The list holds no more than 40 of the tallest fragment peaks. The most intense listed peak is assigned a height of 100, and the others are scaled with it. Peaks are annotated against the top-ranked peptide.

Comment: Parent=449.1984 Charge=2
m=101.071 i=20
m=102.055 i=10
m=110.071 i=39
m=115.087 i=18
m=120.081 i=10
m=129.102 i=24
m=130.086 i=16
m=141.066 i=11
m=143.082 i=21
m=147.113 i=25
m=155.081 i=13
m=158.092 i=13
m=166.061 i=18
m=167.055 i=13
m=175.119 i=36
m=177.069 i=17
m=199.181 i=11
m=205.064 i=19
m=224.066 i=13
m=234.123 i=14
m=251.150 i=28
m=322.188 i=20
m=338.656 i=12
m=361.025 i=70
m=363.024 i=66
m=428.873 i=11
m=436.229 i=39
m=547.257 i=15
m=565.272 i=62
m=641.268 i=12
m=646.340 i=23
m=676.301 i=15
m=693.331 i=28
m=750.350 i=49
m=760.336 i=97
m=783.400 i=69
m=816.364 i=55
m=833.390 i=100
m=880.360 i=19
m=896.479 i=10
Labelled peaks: 565.272: y4, 750.350: y6, 436.229: y3, 175.119: y1, 693.331: y5, 322.188: y2, 101.071: imm(Q), 205.064: b2, 177.069: a2, 676.301: y5-NH3, 547.257: y4-H2O, 158.092: y1-NH3, 338.656: y5-NH3 2+, 141.066: b2-CH4SO, 102.055: imm(E), 120.081: imm(F)
Shortlist:
1) M(ox)GQENFR, confident
Modified residues: oxidation on M1
Chemical formula: C36H56N12O13S
Monoisotopic mass: 896.3811 Da
Mass error: +1.3 ppm
Intensity explained: 33%
Backbone bonds with an ion: 6 of 6
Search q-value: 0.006
Neutral mass: 896.382 Da

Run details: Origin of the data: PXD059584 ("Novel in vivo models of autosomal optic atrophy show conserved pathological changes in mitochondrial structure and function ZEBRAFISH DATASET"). The sample analysed here came from Danio rerio. The study tests how loss of Opa1, the gene behind autosomal optic atrophy, affects mitochondrial proteins in vivo, using zebrafish opa1 crispant larvae. Heads of opa1 crispant and buffer-injected control larvae at about 123 hours post fertilisation were compared by label-free proteomics. The sample: material: larval heads. Enzymatic digestion was performed using trypsin. Instrument of acquisition: Q Exactive. The software merged each recognised isotope cluster into one peak at charge 1.